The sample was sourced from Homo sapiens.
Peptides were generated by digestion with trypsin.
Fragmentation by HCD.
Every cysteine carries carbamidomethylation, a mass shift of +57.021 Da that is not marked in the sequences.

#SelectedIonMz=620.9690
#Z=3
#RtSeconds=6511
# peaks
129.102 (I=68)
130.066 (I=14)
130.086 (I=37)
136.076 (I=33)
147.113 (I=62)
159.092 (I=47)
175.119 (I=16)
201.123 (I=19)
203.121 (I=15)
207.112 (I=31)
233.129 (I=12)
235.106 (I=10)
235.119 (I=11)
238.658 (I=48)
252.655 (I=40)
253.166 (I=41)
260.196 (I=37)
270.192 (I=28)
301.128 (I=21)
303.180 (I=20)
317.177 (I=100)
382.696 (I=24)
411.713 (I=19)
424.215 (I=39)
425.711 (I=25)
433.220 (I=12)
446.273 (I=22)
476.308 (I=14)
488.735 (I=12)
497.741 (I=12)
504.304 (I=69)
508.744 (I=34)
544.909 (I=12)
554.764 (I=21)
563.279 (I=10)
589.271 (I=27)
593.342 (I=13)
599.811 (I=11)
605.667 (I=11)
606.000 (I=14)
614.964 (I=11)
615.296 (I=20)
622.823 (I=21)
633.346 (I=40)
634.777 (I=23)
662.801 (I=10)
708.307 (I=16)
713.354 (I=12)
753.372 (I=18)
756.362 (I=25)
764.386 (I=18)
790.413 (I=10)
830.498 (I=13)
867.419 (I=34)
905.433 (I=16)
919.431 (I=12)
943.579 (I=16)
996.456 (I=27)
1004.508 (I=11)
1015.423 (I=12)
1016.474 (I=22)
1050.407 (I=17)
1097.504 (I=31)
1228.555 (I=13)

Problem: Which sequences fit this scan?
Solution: IRPHEMTENCFWIK (prob. 0.99)

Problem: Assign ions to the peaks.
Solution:
- b5²⁺, 317.177
- b4, 504.304
- y1-H2O, 129.102
- y1, 147.113
- Imm-W, 159.092
- b2-NH3, 253.166
- b4²⁺, 252.655
- b5, 633.346
- b7-H2O²⁺, 424.215
- y1-NH3, 130.086
- y2, 260.196
- y6, 867.419
- y8, 1097.504
- b2, 270.192
- y7, 996.456
- b6²⁺, 382.696
- b10²⁺, 634.777
- y3, 446.273
- b9²⁺, 554.764
- precursor-NH3³⁺, 615.296
- y5, 753.372
- b6, 764.386
- b11²⁺, 708.307
- b3-H2O²⁺, 175.119
- a4, 476.308
- y9, 1228.555
- y4, 593.342
- b8²⁺, 497.741
- b7²⁺, 433.220
- b8-H2O²⁺, 488.735
- internal PH, 235.119
- precursor-H2O³⁺, 614.964

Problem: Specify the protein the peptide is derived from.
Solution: Protein diaphanous homolog 3 (DIAPH3, Q9NSV4), residues 654 to 667.

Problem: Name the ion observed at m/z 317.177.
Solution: Ion: b5²⁺. m/z: 317.177. Corresponds to the first 5 residues (IRPHE), charge 2+.